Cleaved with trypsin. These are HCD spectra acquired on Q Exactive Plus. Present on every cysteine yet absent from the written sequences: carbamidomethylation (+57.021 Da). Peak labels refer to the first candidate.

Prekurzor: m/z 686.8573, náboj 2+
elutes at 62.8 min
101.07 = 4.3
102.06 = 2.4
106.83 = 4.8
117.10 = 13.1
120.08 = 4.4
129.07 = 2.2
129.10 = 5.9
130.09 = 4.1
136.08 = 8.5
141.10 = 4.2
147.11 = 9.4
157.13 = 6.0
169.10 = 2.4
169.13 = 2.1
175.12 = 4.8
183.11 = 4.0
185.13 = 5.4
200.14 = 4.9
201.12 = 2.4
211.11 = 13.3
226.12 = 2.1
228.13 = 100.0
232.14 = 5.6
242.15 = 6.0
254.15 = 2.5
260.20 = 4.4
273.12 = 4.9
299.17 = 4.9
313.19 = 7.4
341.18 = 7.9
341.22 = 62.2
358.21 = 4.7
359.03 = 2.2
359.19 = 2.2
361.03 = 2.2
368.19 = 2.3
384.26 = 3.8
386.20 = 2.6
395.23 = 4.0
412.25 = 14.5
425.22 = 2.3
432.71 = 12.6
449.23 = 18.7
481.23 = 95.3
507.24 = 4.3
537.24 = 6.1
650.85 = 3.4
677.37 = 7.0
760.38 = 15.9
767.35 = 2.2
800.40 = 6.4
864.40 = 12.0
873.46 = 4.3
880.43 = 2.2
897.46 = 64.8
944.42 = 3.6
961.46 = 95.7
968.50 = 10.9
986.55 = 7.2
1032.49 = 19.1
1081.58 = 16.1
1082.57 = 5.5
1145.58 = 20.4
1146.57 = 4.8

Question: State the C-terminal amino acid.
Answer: R, that is, arginine.

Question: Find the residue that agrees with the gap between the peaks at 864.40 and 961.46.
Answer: The distance between the peaks is 97.06, which fits the residue mass of proline (P), 97.05.

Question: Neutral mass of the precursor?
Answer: M = (m/z − 1.00728) × 2 = 1371.700 Da.

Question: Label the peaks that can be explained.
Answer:
  175.12 y1
  537.24 y4
  767.35 y6
  864.40 y7
  432.71 y7^2+
  961.46 y8
  481.23 y8^2+
  1032.49 y9
  1145.58 y10
  228.13 b2
  341.22 b3
  412.25 b4
  800.40 y7-CH4SO
  897.46 y8-CH4SO
  944.42 y8-NH3
  449.23 y8-CH4SO^2+
  968.50 y9-CH4SO
  1081.58 y10-CH4SO
  211.11 b2-NH3
  395.23 b4-NH3
  200.14 a2
  384.26 a4
  141.10 AP-CO internal
  157.13 LA-CO internal
  169.10 AP internal
  185.13 LA internal
  242.15 QL internal
  313.19 QLA internal
  425.22 PPMV internal
  101.07 Q immonium

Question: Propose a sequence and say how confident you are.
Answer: VQLAPPMVSQM(ox)R (95%)